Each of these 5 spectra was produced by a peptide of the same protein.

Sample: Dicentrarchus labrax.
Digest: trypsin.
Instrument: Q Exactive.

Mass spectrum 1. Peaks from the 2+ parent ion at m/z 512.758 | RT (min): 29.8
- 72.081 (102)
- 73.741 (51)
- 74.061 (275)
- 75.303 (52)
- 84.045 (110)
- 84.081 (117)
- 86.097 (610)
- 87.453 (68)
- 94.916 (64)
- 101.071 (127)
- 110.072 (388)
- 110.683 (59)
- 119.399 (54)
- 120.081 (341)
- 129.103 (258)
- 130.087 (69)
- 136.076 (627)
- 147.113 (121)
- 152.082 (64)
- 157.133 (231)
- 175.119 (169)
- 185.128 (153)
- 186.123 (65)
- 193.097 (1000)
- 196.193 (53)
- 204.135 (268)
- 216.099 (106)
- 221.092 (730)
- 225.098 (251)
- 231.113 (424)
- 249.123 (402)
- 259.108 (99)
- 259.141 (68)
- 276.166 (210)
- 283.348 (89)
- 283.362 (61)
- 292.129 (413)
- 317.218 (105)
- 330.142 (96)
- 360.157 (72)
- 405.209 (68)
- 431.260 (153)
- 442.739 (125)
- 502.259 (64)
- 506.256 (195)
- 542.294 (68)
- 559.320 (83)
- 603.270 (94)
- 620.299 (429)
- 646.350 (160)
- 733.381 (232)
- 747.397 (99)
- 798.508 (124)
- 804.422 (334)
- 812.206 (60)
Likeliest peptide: GYALNTETR (very high)
Annotation:
a2: 193.097
b2: 221.092
immonium Y: 136.076
immonium L/I: 86.097
b6: 620.299
b3: 292.129
y7: 804.422
immonium T: 74.061
y6: 733.381
int AL-CO: 157.133
y2: 276.166
y4: 506.256
y1: 175.119
int AL: 185.128
immonium E-H2O: 84.045
int NT: 216.099
b6-NH3: 603.270
y2-NH3: 259.141
b4: 405.209

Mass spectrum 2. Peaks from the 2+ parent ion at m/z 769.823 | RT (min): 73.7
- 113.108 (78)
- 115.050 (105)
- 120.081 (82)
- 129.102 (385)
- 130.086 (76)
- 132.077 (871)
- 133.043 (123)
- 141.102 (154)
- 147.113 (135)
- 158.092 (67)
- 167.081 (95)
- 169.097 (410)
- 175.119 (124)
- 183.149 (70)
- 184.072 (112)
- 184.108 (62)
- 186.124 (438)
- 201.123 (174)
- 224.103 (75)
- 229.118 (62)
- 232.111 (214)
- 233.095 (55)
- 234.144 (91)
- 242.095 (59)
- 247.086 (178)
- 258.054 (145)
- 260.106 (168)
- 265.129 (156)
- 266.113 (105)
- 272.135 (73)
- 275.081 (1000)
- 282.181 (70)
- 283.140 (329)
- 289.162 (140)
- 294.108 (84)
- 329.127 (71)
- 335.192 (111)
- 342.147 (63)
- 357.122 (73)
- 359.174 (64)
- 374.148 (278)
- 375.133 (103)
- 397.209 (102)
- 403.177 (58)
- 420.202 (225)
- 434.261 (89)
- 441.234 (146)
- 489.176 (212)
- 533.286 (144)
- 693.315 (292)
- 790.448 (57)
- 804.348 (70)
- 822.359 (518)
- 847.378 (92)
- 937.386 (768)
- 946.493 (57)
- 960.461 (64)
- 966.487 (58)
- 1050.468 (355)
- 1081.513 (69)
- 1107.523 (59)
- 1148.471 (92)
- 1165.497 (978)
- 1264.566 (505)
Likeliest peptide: NC(+57.02)VDIDEC(+57.02)LMNR (very high)
Annotation:
b2: 275.081
y9: 1165.497
y7: 937.386
y6: 822.359
y10: 1264.566
y8: 1050.468
y5: 693.315
b3: 374.148
y3: 420.202
int C(+57.02)V-CO: 232.111
b4: 489.176
a2: 247.086
int DI-CO: 201.123
int C(+57.02)V: 260.106
b2-NH3: 258.054
y4: 533.286
y2: 289.162
y1: 175.119
immonium C(cam): 133.043
int C(+57.02)VD: 375.133
y9-NH3: 1148.471
b3-NH3: 357.122
y2-NH3: 272.135
y6-H2O: 804.348
y1-NH3: 158.092
int LMN: 359.174
int DI: 229.118
y3-NH3: 403.177

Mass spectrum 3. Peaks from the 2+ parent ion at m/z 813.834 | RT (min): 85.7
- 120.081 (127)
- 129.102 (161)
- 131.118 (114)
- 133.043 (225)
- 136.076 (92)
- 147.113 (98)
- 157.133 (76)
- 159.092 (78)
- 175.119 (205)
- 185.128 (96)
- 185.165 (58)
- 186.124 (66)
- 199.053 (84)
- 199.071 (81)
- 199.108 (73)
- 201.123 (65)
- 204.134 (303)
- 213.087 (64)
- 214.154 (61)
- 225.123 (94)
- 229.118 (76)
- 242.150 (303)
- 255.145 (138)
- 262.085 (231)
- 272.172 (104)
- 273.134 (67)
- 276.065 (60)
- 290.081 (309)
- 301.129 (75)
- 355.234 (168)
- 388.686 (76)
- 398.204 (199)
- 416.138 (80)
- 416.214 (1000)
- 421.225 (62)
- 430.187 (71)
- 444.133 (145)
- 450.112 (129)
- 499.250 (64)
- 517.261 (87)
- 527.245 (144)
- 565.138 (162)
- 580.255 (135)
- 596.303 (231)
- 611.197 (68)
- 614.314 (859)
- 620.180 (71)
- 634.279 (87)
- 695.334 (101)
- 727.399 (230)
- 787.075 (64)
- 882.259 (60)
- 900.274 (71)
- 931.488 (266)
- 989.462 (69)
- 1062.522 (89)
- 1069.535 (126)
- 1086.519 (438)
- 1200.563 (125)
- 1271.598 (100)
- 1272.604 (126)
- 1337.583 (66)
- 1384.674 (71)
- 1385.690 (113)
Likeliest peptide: C(+57.02)EC(+57.02)DMGFIPTPDGK (very high)
Annotation:
y4: 416.214
y6: 614.314
b2: 290.081
y2: 204.134
y9: 931.488
y6-H2O: 596.303
a2: 262.085
y7: 727.399
a1: 133.043
y4-H2O: 398.204
b4: 565.138
y1-H2O: 129.102
b3: 450.112
immonium F: 120.081
y1: 147.113
y10: 1062.522
y5: 517.261
int PT: 199.108
b7: 900.274
y12: 1337.583
y2-H2O: 186.124
y5-H2O: 499.250
int PD: 213.087
int C(+57.02)D: 276.065
b7-H2O: 882.259

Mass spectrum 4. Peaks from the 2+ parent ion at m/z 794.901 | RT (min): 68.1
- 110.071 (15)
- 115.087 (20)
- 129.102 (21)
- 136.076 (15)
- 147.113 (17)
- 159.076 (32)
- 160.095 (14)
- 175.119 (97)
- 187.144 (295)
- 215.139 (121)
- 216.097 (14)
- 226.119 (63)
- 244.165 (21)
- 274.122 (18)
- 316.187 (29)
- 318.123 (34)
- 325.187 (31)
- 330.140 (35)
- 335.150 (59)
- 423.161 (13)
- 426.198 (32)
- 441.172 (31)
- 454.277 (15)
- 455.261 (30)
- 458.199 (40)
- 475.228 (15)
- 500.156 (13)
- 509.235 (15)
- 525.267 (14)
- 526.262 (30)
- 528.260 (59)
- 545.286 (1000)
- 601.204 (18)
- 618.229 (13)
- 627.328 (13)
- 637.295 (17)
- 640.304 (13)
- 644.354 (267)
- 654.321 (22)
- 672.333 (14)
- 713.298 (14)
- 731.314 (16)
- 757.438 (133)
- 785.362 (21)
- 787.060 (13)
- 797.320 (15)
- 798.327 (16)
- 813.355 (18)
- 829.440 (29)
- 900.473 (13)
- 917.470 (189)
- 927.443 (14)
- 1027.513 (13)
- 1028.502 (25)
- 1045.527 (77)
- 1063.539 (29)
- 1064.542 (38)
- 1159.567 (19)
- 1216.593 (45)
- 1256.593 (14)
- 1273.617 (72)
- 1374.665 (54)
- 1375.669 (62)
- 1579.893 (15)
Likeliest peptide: TLTGGNQC(+57.02)IVPIC(+57.02)R (very high)
Annotation:
y4: 545.286
a2: 187.144
y5: 644.354
y7: 917.470
y6: 757.438
b2: 215.139
y1: 175.119
y8: 1045.527
y11: 1273.617
y12 isotope: 1375.669
y4-NH3: 528.260
y2: 335.150
y12: 1374.665
y10: 1216.593
int TGGN: 330.140
y2-NH3: 318.123
int TG: 159.076
b6-H2O: 526.262
b3: 316.187
y8-NH3: 1028.502
b7-H2O: 654.321
y9: 1159.567
int C(+57.02)I: 274.122
b7: 672.333
y11-NH3: 1256.593
b9-H2O: 927.443
int TGG: 216.097
y5-NH3: 627.328

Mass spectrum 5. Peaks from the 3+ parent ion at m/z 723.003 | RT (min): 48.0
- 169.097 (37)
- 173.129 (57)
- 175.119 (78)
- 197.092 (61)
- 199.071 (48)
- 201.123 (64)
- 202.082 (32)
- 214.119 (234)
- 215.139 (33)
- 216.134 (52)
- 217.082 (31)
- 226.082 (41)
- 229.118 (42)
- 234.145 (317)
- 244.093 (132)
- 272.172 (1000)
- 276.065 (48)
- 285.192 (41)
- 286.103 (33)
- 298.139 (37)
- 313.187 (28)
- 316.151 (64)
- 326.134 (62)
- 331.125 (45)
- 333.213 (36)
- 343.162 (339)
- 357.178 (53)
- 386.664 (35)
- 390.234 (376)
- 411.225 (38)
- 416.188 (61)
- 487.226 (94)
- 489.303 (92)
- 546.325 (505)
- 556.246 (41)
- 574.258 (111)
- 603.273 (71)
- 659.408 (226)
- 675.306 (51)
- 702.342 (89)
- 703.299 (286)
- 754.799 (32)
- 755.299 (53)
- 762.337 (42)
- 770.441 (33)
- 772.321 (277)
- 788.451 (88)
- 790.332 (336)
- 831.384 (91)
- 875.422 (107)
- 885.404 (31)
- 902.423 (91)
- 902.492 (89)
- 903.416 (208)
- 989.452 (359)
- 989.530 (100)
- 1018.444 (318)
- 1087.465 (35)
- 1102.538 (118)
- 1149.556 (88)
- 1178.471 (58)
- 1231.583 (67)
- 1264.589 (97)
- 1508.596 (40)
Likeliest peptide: SRGDASESLDC(+57.02)SNEIGVGVSK (very high)
Annotation:
y6: 546.325
y4: 390.234
b8: 790.332
b10: 1018.444
y2: 234.145
b7: 703.299
b8-H2O: 772.321
y7: 659.408
b9: 903.416
int NE: 244.093
b6: 574.258
a9: 875.422
y10: 989.530
y12: 1264.589
b5: 487.226
y5: 489.303
y9: 902.492
y11: 1149.556
y8: 788.451
int SL: 201.123
int SLD: 316.151
b4: 416.188
b11: 1178.471
int SL-CO: 173.129
b14(2+) isotope: 755.299
int NEI: 357.178
y2-H2O: 216.134
a7: 675.306
int DC(+57.02): 276.065
int SE-H2O: 199.071
int SNE: 331.125
int LD: 229.118
a8: 762.337
int NE-H2O: 226.082
b6-H2O: 556.246
b14: 1508.596
int SLD-H2O: 298.139
y3: 333.213
b8-H2O(2+): 386.664
y8-H2O: 770.441
b14(2+): 754.799
int SN: 202.082
b9-H2O: 885.404
int SE: 217.082
int GVGV: 313.187
Looks chimeric with: VNEISAEVDTDPR (2+, m/z 722.85): y1 175.119, b2 214.119, y2 272.172, b3 343.162, y5 603.273, y6 702.342, y7 831.384, y8 902.423, y9 989.452, y10 1102.538, y11 1231.583

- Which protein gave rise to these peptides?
  Fibrillin-1 (fbn1, A0A8P4KN02).